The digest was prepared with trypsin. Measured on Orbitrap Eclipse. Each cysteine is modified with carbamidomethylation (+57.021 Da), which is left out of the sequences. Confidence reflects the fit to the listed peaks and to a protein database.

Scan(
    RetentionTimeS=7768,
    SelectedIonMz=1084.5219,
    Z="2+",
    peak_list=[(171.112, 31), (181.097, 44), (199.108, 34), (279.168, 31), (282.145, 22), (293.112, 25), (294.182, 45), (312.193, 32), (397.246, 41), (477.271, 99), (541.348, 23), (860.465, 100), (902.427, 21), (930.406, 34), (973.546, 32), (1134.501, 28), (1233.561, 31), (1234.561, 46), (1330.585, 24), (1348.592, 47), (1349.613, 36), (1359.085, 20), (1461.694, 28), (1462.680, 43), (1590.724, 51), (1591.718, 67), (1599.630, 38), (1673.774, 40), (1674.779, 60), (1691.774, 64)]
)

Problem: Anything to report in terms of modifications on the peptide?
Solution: No modifications to list.

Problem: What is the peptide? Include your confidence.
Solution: EYLCNLHGFVDIETPTLF
Conf.: 99%
Alternative assignments: none close

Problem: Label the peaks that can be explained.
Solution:
- y4, 477.271
- b13 M+1, 1591.718
- b14, 1691.774
- b14-H2O M+1, 1674.779
- b13, 1590.724
- b11, 1348.592
- b10 M+1, 1234.561
- int PTL-H2O, 294.182
- int TP-H2O, 181.097
- b14-H2O, 1673.774
- b7, 930.406
- int TP, 199.108
- int PTL, 312.193
- int TP-CO, 171.112
- y2, 279.168
- b10, 1233.561
- b12, 1461.694
- b9, 1134.501
- b2, 293.112
- b11-H2O, 1330.585

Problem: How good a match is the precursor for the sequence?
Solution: Referenced to the computed m/z of 1084.5221, the error is -0.2 ppm.

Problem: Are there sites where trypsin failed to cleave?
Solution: Count: 0.

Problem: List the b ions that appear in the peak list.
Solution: b2, b7, b9, b10, b11, b12, b13 and b14.